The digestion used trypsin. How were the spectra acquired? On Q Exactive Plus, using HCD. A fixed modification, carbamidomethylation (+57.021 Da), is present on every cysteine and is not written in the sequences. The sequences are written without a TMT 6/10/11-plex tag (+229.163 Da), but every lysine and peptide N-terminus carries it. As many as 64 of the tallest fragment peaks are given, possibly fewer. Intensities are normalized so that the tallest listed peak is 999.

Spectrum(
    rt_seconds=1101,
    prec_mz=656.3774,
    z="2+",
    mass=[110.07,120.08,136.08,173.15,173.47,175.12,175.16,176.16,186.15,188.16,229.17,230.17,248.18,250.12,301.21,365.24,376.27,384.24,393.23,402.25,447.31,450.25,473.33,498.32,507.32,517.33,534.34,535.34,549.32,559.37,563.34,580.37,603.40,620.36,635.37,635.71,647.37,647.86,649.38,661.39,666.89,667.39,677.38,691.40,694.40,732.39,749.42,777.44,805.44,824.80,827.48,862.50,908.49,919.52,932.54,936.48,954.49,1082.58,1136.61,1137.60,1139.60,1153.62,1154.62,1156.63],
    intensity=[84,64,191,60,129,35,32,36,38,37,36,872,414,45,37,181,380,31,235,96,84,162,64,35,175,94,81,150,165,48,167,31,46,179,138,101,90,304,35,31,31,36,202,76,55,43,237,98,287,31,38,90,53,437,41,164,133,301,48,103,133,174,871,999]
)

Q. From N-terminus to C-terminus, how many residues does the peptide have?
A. It contains 7 residues.

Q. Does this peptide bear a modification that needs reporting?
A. No reportable modification.

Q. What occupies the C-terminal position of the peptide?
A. Lysine (K)

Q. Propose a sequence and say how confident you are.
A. {"YGLNQMK": "secure"}

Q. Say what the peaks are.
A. {"376.27": "y(1)+", "507.32": "y(2)+", "635.37": "y(3)+", "749.42": "y(4)+", "862.50": "y(5)+", "919.52": "y(6)+", "393.23": "b(1)+", "450.25": "b(2)+", "563.34": "b(3)+", "677.38": "b(4)+", "805.44": "b(5)+", "936.48": "b(6)+", "732.39": "y(4)-NH3+", "365.24": "a(1)+", "535.34": "a(3)+", "649.38": "a(4)+", "777.44": "a(5)+", "908.49": "a(6)+", "647.37": "p-H2O++", "647.86": "p-NH3++", "136.08": "Y immonium", "230.17": "whole tag"}